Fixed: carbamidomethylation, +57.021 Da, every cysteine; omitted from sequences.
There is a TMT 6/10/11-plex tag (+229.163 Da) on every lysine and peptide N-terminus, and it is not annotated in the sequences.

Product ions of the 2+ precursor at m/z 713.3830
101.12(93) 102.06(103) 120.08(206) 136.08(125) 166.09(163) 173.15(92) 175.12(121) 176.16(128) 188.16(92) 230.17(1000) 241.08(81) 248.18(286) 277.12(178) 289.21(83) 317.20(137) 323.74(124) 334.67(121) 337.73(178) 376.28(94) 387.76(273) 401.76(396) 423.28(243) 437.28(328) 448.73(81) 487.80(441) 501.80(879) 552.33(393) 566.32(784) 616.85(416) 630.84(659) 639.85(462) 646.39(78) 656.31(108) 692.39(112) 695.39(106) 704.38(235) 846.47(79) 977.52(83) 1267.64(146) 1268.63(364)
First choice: SKQAEEEF
Assignment confidence: firm
Share of listed intensity explained: 47%
Backbone bonds with an ion: 5 of 7
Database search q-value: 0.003
Taxon: Mus musculus
Precursor neutral mass: 1424.751 Da
Assignments:
101.12(93)[unassigned] 102.06(103)[E immonium] 120.08(206)[F immonium] 136.08(125)[unassigned] 166.09(163)[y1] 173.15(92)[unassigned] 175.12(121)[unassigned] 176.16(128)[unassigned] 188.16(92)[unassigned] 230.17(1000)[cleaved tag] 241.08(81)[unassigned] 248.18(286)[unassigned] 277.12(178)[y2-H2O] 289.21(83)[a1] 317.20(137)[b1] 323.74(124)[unassigned] 334.67(121)[unassigned] 337.73(178)[unassigned] 376.28(94)[unassigned] 387.76(273)[unassigned] 401.76(396)[unassigned] 423.28(243)[unassigned] 437.28(328)[b4 2+] 448.73(81)[unassigned] 487.80(441)[unassigned] 501.80(879)[b5 2+] 552.33(393)[unassigned] 566.32(784)[b6 2+] 616.85(416)[unassigned] 630.84(659)[b7 2+] 639.85(462)[unassigned] 646.39(78)[unassigned] 656.31(108)[unassigned] 692.39(112)[unassigned] 695.39(106)[unassigned] 704.38(235)[precursor-H2O 2+] 846.47(79)[unassigned] 977.52(83)[unassigned] 1267.64(146)[unassigned] 1268.63(364)[unassigned]

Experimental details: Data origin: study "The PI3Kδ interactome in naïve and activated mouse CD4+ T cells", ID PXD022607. Species sampled: Mus musculus. The sample: material: CD4+ T cell blasts; extract: streptavidin affinity purification; mixed: p110δ-AviTag vs control pull-down, unstimulated vs TCR-stimulated. The digest was prepared with trypsin. Instrument = Q Exactive Plus; fragmentation = HCD.